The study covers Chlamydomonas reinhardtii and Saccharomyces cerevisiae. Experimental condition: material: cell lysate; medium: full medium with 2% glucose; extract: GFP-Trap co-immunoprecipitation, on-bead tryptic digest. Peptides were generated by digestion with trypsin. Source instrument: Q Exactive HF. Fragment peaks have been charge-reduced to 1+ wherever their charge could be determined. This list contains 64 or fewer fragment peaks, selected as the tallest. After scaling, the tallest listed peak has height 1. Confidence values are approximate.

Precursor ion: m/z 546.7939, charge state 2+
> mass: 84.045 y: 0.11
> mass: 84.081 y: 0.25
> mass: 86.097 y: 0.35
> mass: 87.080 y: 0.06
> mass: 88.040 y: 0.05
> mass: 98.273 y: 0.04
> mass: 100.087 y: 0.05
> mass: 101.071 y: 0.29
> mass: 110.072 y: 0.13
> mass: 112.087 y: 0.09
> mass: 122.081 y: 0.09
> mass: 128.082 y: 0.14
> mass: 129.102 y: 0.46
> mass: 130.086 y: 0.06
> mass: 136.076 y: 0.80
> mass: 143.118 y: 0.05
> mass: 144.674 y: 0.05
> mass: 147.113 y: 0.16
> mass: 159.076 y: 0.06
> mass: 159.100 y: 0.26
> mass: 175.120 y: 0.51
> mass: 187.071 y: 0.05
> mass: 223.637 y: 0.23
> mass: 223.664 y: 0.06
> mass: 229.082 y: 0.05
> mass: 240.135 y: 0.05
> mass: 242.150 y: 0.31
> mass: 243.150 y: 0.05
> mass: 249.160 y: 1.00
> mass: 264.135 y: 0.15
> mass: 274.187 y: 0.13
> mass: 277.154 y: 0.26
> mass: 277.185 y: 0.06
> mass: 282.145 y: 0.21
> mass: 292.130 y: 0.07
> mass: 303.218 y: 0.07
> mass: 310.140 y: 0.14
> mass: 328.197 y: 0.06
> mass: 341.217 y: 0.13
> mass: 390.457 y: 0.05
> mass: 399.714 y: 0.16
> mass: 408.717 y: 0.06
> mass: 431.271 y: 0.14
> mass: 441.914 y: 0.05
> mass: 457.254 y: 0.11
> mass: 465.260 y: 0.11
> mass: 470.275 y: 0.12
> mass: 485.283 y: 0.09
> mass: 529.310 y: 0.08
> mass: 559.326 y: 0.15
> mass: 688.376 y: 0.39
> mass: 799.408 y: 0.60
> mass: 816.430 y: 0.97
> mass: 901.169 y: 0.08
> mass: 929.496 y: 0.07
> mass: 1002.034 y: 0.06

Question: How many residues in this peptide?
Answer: Number of residues: 8.

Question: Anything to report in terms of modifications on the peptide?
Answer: No.

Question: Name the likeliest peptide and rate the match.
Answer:
* YLQEQQKR [near certain, 99%]

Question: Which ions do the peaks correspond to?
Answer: [(84.045, "immonium E-H2O"), (84.081, "immonium K-NH3"), (86.097, "immonium L/I"), (101.071, "immonium Q"), (112.087, "immonium R-NH3"), (136.076, "immonium Y"), (175.120, "y1"), (242.150, "LQ internal"), (249.160, "a2"), (277.154, "b2"), (303.218, "y2"), (399.714, "y6-H2O²⁺"), (408.717, "y6²⁺"), (431.271, "y3"), (465.260, "y7²⁺"), (559.326, "y4"), (688.376, "y5"), (799.408, "y6-NH3"), (816.430, "y6")]

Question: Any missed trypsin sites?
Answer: 1 missed: after K7.

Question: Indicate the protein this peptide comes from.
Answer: Casein kinase I homolog 1 (YCK1, P23291, Saccharomyces cerevisiae), residues 444 to 451.